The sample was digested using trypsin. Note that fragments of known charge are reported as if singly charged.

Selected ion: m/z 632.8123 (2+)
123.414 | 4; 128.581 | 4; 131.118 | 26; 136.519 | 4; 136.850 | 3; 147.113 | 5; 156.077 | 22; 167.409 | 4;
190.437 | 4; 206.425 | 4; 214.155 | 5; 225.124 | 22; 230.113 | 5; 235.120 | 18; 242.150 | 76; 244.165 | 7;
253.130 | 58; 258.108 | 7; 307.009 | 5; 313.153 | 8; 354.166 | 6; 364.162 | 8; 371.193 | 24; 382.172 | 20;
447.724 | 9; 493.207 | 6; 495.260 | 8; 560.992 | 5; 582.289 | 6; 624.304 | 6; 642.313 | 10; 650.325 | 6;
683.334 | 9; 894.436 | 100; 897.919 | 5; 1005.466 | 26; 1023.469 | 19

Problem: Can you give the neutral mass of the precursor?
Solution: 1263.610 Da [(m/z − 1.00728) × 2].

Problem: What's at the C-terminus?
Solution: Histidine, i.e. H.

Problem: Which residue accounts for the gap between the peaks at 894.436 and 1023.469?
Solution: The peaks are 129.033 apart, matching glutamate (E) with residue mass 129.043.

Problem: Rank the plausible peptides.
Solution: LQEPNTSIEPH
Certainty: 0.99

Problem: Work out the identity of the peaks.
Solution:
894.436 → y8
242.150 → b2
253.130 → y2
1005.466 → y9-18
371.193 → b3
225.124 → b2-17
156.077 → y1
382.172 → y3
1023.469 → y9
235.120 → y2-18
642.313 → PNTSIE internal
447.724 → y8^2
683.334 → b6
313.153 → PNT internal
364.162 → y3-18
495.260 → y4
258.108 → QE internal
354.166 → b3-17
582.289 → b5
624.304 → precursor-17^2
230.113 → QE-28 internal
214.155 → a2

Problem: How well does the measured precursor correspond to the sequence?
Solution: Calculated m/z 632.8120 implies an error of +0.4 ppm.

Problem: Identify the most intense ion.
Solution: For m/z 894.436, the assignment is y8: the last 8 residues (PNTSIEPH), charge 1+.

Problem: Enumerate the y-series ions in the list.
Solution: y1, y2, y3, y4, y8 and y9.

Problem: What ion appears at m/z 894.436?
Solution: The peak at m/z 894.436 is assigned to y8, which represents the last 8 residues (PNTSIEPH), charge 1+.